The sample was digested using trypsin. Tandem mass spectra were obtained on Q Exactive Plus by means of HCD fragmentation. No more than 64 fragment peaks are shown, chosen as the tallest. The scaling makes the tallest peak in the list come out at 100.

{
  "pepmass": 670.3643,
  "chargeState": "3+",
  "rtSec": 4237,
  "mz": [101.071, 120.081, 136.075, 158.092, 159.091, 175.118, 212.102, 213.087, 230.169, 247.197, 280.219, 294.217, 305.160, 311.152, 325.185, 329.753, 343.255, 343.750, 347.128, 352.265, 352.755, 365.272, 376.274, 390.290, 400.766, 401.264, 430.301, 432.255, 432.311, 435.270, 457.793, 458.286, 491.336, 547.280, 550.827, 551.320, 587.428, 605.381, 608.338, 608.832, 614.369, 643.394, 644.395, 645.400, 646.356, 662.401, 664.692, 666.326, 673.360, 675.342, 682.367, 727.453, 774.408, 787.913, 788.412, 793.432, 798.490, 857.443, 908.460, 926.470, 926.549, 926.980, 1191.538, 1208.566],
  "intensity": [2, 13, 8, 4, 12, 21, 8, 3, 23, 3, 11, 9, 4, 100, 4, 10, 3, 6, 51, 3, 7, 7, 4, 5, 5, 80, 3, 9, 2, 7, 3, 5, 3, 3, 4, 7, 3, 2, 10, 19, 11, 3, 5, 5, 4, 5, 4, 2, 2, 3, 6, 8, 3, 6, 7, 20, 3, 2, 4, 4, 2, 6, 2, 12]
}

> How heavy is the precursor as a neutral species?
2008.071 Da [(m/z − 1.00728) × 3].

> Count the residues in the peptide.
Length: 13 residues.

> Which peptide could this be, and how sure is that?
[TMT6plex]-K[TMT6plex]VN[Deamidated]NADDFPNLFR
How sure: 99%

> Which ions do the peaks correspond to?
401.26 = b3++, 230.17 = cleaved tag, 175.12 = y1+, 793.43 = y6+, 608.83 = b7++, 120.08 = immonium F, 1208.57 = y10+, 294.22 = b1++, 551.32 = b6++, 435.27 = y3+, 788.41 = b10++ isotope, 682.37 = b8++, 787.91 = b10++, 343.75 = b2++, 458.29 = b4++, 158.09 = y1-NH3+, 908.46 = y7+, 325.19 = int(PNL), 664.69 = prec-NH3+++, 305.16 = y2-NH3+, 587.43 = b1+, 1191.54 = y10-NH3+, 673.36 = b8-H2O++

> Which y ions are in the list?
y1, y3, y6, y7 and y10.